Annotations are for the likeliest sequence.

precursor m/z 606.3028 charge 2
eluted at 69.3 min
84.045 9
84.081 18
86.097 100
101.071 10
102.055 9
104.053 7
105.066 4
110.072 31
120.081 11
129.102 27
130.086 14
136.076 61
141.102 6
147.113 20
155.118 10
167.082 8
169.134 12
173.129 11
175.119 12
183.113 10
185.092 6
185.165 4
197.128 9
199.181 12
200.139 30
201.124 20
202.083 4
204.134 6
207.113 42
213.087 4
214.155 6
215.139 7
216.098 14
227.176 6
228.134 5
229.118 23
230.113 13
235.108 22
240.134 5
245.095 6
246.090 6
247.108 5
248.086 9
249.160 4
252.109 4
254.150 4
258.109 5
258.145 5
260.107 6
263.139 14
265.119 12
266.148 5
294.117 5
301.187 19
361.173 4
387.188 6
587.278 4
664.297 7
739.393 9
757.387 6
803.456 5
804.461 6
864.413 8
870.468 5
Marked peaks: 147.11 (y1), 664.30 (y5), 864.41 (y7), 235.11 (b2), 129.10 (y1-H2O), 130.09 (y1-NH3), 258.15 (y2-H2O), 387.19 (y3-H2O), 207.11 (a2), 84.05 (immonium E-H2O), 84.08 (immonium K-NH3), 86.10 (immonium L/I), 101.07 (immonium Q), 102.06 (immonium E), 104.05 (immonium M), 136.08 (immonium Y)
Peptide: AYLSLMQEEK
How sure: 0.70
Measured neutral mass: 1210.591 Da

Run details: Sample origin: Staphylococcus aureus. Conditions of this sample: strain: SA191REV (sequence type 239); material: cells; medium: LB. Peptides were generated by digestion with trypsin. The peptides were measured on Q Exactive HF.